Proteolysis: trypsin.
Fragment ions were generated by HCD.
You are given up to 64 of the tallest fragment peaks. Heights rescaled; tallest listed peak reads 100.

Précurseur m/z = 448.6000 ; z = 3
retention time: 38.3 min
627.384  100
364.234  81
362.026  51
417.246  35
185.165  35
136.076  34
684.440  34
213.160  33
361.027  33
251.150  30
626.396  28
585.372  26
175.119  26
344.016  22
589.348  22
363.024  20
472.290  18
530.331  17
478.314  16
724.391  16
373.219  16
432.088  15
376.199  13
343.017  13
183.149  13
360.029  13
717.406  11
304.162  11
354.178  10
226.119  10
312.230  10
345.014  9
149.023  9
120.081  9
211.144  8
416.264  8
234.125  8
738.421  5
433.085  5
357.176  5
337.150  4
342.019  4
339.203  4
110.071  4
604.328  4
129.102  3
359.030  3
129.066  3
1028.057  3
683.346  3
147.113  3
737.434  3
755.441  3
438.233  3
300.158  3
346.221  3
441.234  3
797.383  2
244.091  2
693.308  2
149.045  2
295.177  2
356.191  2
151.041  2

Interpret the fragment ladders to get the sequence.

Precursor m/z 448.6000 at 3+ works out to 1342.778 Da neutral mass.

Starting from water plus a proton (19.018), the y series reads from the C-terminus:
y1 175.119: +156.101 = R
y2 304.162: +129.043 = a mass that would fit E
y3 417.246: +113.084 = L/I
y4 530.331: +113.085 = L/I
y5 627.384: +97.053 = P
y6 755.441: +128.057 = Q
Going from the last y ion to the whole peptide (MH+): 588.34 = an unread stretch

Reading from the N-terminal end, the b series starts at a proton (1.007):
b2 251.150: +250.143 = maybe H + L/I; order not shown
b3 364.234: +113.084 = L/I
b5 589.348: +225.114 = maybe P + Q; order not shown
b6 717.406: +128.058 = Q

Reading, N- to C-terminus: (250.143 Da)L(225.114 Da)QPLL(129.043 Da)R (unresolved stretches are given as masses). Each L may be isoleucine.

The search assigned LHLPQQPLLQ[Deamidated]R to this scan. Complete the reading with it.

250.143 Da is LH, whose residues add up to 250.143.
225.114 Da is PQ, whose residues add up to 225.111.
129.043 Da is Q[Deamidated], whose residues add up to 129.043.
The whole peptide comes to 1342.772 Da, against 1342.778 measured.

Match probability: 99%
Matched peaks: 175.119 y1; 304.162 y2; 417.246 y3; 530.331 y4; 627.384 y5; 755.441 y6; 251.150 b2; 364.234 b3; 589.348 b5; 295.177 b5++; 717.406 b6; 738.421 y6-NH3; 346.221 b3-H2O; 339.203 internal-LPQ; 354.178 internal-PQQ; 110.071 imm(H)